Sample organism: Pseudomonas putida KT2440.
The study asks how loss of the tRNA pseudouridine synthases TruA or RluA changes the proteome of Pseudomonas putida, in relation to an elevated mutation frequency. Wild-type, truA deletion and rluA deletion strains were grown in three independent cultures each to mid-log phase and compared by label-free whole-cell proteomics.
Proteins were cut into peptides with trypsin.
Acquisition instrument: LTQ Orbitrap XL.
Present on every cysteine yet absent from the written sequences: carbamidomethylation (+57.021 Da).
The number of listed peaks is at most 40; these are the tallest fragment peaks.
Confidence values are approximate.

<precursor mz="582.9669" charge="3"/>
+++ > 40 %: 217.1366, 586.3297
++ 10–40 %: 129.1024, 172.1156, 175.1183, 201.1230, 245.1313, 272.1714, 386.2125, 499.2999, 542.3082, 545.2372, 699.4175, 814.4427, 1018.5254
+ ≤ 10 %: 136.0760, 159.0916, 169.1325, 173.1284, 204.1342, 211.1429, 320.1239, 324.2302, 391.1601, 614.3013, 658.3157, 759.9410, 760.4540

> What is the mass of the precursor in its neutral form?
1745.879 Da, the result of (m/z minus 1.00728) times 3.

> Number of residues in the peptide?
Peptide length = 17 residues.

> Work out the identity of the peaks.
129.1024 (a_2+), 173.1284 (int LS-CO), 175.1183 (y_1+), 201.1230 (int LS), 272.1714 (y_2+), 320.1239 (int GFD), 386.2125 (y_3+), 391.1601 (int AGFD), 499.2999 (y_4+), 545.2372 (b_6+), 586.3297 (y_5+), 658.3157 (b_7+), 699.4175 (y_6+), 814.4427 (y_7+), 1018.5254 (y_9+)

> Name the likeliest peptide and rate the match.
VGGMAEIAGFDLSLNPR (confidence 99%)

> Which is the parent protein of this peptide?
D-amino acid dehydrogenase 2 (dadA2, Q88CB1), residues 311 to 327.